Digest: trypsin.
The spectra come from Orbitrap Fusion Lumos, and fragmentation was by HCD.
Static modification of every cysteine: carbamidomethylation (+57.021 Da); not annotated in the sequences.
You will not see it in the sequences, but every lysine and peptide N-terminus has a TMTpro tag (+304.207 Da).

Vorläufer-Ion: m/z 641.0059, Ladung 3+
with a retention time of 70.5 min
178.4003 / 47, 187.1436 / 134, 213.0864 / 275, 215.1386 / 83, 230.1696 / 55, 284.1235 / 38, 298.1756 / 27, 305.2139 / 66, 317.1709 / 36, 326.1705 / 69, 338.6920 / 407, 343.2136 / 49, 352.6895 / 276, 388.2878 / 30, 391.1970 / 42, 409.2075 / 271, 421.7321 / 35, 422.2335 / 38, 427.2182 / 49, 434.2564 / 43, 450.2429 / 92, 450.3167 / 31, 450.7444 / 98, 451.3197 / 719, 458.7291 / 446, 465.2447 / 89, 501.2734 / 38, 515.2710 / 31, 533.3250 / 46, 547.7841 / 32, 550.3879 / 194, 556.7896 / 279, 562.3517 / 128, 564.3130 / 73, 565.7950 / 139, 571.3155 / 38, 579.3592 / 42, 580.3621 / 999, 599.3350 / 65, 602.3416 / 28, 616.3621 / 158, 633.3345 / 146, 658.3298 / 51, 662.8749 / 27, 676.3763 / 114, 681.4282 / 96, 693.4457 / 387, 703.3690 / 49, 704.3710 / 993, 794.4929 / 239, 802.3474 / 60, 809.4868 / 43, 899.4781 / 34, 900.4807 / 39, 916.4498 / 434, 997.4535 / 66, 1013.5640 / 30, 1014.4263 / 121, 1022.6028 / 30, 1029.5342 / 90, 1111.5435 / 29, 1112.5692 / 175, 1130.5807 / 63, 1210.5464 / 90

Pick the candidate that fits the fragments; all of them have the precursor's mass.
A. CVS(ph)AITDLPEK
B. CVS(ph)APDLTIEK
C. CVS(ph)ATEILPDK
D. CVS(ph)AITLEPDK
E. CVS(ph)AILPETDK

Option B, CVS(ph)APDLTIEK. Matched b and y ion counts: 5 for A, 9 for B, 4 for C, 4 for D and 4 for E.

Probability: 99%
Fragment annotation:
* 451.3197 = y1
* 580.3621 = y2
* 693.4457 = y3
* 794.4929 = y4
* 1022.6028 = y6
* 465.2447 = b1
* 564.3130 = b2
* 802.3474 = b4
* 1014.4263 = b6
* 562.3517 = y2-H2O
* 633.3345 = b3-H3PO4
* 704.3710 = b4-H3PO4
* 916.4498 = b6-H3PO4
* 1029.5342 = b7-H3PO4
* 1130.5807 = b8-H3PO4
* 1210.5464 = b8-H2O
* 187.1436 = internal LT-CO
* 213.0864 = internal PD
* 215.1386 = internal LT
* 284.1235 = internal APD
* 326.1705 = internal PDL
* 427.2182 = internal PDLT
* 305.2139 = cleaved tag